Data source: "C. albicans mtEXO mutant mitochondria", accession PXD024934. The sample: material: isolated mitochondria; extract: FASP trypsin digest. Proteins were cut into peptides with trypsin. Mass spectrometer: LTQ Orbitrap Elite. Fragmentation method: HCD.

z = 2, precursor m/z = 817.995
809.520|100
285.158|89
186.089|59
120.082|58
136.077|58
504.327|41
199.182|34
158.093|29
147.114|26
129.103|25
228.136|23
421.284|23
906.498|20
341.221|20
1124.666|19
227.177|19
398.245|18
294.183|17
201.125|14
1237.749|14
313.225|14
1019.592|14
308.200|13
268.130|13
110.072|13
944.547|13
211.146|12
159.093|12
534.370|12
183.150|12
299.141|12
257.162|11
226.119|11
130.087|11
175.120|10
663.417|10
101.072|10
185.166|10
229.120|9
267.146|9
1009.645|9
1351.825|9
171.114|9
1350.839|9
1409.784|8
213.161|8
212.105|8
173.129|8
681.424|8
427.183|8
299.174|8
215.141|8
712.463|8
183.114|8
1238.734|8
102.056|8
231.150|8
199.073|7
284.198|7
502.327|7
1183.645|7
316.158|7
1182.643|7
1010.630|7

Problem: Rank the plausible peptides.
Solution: NAVLLDSLPPLLLEK
Confidence: 99%
Could also be: -

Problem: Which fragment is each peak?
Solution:
mz,ion
102.056,imm(E)
129.103,y1-H2O
130.087,y1-NH3
147.114,y1
158.093,a2
171.114,int AV
173.129,int SL-CO
183.114,int SL-H2O
183.150,int LP-CO
185.166,int VL-CO
186.089,b2
199.182,int LL-CO
201.125,int SL
211.146,int LP
213.161,int VL
227.177,int LL
229.120,int LD
257.162,a3
267.146,b3-H2O
268.130,b3-NH3
284.198,int AVL
285.158,b3
308.200,int LPP
398.245,b4
421.284,int LPPL
502.327,y4
534.370,int PPLLL
663.417,int PPLLLE
712.463,y6
809.520,y7
906.498,b9-NH3
1009.645,y9
1124.666,y10
1237.749,y11
1350.839,y12

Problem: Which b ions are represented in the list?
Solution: b2, b3 and b4.

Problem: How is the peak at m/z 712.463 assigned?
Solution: m/z 712.463 is y6: the last 6 residues (PLLLEK), charge 1+.